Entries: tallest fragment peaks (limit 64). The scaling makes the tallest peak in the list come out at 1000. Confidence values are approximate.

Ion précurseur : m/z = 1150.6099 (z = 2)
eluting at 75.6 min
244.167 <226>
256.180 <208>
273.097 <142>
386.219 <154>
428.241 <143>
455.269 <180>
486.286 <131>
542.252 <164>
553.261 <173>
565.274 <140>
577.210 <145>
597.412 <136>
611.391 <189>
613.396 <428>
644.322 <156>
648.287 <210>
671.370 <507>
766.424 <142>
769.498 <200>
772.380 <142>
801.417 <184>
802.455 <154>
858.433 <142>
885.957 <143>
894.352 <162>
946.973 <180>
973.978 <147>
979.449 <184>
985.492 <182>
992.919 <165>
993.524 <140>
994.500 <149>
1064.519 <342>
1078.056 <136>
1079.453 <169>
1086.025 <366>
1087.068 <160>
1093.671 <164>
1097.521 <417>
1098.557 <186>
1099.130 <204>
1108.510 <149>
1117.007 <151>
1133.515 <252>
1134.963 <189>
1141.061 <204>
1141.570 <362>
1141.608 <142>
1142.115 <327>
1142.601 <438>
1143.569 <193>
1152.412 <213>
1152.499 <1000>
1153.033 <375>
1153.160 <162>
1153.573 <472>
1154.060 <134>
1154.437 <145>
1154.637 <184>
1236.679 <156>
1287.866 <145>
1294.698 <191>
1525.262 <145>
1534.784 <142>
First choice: RVEIISVNPLDDTFTNPELK, probability 60% or other, probability 40%
Measured neutral mass: 2299.205 Da
Interpreted peaks:
256.180	b2
486.286	y4
611.391	b5
1064.519	y9
1141.608	parent-H2O^2
1142.115	parent-NH3^2
1236.679	b11

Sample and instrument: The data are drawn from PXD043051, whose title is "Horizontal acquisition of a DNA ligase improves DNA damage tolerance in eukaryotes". The sample analysed here came from Adineta vaga. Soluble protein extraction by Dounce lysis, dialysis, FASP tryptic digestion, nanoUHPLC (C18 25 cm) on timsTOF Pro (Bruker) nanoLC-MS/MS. Protease for the digest: trypsin. Source instrument: timsTOF Pro.